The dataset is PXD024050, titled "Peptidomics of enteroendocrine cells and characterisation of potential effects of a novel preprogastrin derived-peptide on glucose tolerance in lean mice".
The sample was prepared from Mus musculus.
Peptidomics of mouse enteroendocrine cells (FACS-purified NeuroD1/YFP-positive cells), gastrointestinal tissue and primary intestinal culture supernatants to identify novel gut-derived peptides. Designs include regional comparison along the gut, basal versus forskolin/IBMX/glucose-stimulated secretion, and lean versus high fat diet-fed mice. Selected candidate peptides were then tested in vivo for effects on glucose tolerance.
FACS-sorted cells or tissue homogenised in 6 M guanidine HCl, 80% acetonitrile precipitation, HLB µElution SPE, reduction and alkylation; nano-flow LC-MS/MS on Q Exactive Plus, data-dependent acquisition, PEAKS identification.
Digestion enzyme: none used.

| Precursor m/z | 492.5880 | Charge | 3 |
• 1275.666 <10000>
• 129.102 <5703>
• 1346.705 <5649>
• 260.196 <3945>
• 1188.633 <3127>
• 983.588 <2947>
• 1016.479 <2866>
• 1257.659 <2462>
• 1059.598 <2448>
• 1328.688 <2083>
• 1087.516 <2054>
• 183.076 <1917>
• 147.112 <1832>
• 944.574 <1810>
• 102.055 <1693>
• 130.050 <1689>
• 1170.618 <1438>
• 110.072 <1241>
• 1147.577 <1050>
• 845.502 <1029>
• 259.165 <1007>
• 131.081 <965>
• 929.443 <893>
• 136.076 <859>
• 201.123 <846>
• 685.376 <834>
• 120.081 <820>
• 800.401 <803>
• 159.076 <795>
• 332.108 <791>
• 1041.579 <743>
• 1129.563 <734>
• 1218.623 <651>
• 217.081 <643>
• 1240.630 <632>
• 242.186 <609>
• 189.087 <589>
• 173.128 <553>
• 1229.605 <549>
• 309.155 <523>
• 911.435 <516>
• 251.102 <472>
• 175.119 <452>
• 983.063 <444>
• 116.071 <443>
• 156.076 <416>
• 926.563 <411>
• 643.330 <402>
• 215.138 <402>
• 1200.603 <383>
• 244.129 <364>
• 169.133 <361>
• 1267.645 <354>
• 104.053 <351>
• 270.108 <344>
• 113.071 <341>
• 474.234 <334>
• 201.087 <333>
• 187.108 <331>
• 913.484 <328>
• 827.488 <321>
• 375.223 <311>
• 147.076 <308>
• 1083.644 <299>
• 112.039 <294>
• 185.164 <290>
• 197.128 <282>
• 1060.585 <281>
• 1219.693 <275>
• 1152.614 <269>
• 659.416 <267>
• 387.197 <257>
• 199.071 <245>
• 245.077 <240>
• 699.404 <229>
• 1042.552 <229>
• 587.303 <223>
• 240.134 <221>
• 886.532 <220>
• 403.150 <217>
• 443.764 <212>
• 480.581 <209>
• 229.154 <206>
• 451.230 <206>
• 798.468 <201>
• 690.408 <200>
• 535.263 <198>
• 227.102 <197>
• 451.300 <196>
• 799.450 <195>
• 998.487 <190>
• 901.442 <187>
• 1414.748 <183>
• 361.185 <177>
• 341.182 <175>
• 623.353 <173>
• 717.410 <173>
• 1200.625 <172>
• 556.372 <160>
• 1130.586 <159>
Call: (ac)-SASEDVWRKDLK
Certainty: very high, 99%
Modifications: acetylation on the N-terminus
Mass error: +0.4 ppm
Intensity explained: 62%
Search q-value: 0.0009
Protein: Sulfotransferase 1B1 (Sult1b1, Q9QWG7)
Protein positions: 2-13
Precursor neutral mass: 1474.742 Da
Annotation: 102.055 a1, 129.102 y1-H2O, 130.050 b1, 131.081 AS-CO internal, 147.112 y1, 159.076 AS internal, 183.076 b2-H2O, 189.087 SE-CO internal, 199.071 SE-H2O internal, 201.087 b2, 217.081 SE internal, 242.186 y2-H2O, 244.129 KD internal, 245.077 ED internal, 260.196 y2, 270.108 b3-H2O, 332.108 SED internal, 375.223 y3, 659.416 y5, 827.488 y6-H2O, 845.502 y6, 926.563 y7-H2O, 944.574 y7, 1041.579 y8-H2O, 1059.598 y8, 1170.618 y9-H2O, 1188.633 y9, 1257.659 y10-H2O, 1275.666 y10, 1328.688 y11-H2O, 1346.705 y11